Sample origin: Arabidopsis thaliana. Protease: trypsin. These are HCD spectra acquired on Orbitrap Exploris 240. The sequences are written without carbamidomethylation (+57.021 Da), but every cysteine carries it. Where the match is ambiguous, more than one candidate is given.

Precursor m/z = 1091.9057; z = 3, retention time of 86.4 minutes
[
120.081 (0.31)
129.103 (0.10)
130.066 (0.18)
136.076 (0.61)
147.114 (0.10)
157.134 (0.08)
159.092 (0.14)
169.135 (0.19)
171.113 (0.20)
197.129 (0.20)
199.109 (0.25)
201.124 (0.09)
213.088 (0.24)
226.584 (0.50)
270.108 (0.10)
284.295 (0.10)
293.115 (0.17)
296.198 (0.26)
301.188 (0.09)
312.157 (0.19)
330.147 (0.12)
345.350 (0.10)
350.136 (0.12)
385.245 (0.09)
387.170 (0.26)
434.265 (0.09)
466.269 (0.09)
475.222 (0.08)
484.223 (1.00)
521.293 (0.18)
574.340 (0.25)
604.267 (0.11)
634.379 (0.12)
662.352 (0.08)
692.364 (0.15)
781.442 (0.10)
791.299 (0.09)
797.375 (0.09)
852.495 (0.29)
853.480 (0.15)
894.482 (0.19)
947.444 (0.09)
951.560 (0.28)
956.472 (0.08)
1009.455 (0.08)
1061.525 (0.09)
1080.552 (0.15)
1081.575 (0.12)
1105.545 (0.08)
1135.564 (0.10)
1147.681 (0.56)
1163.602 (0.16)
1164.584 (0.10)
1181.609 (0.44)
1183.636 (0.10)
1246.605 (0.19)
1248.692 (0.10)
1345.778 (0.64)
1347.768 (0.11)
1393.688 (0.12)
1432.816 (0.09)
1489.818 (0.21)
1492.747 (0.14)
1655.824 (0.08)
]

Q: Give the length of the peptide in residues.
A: Number of residues: 30.

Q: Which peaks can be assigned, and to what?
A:
- y1, 147.114
- y4, 434.265
- y5, 521.293
- y6, 634.379
- y7, 781.442
- y8, 852.495
- y9, 951.560
- y11, 1147.681
- y11++, 574.340
- y13, 1345.778
- y14, 1432.816
- y15, 1489.818
- b2, 201.124
- b4, 385.245
- b8, 894.482
- b9, 1080.552
- b10, 1181.609
- b12, 1393.688
- b13, 1492.747
- b14, 1655.824
- y1-H2O, 129.103
- y3-H2O++, 159.092
- b3-H2O, 296.198
- b10-H2O, 1163.602
- b10-NH3, 1164.584
- int PV-CO, 169.135
- int VA, 171.113
- int PV, 197.129
- int TP, 199.109
- int PD, 213.088
- int YE, 293.115
- int PDV, 312.157
- int YEG, 350.136
- int PDVY, 475.222
- int PFHQWT, 797.375
- immonium F, 120.081
- immonium Y, 136.076

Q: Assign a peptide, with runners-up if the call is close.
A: LSLAPFHQWTPDVYEGSPTPVVAFLSVTSK
Certainty: 0.99

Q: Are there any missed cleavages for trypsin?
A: None were missed.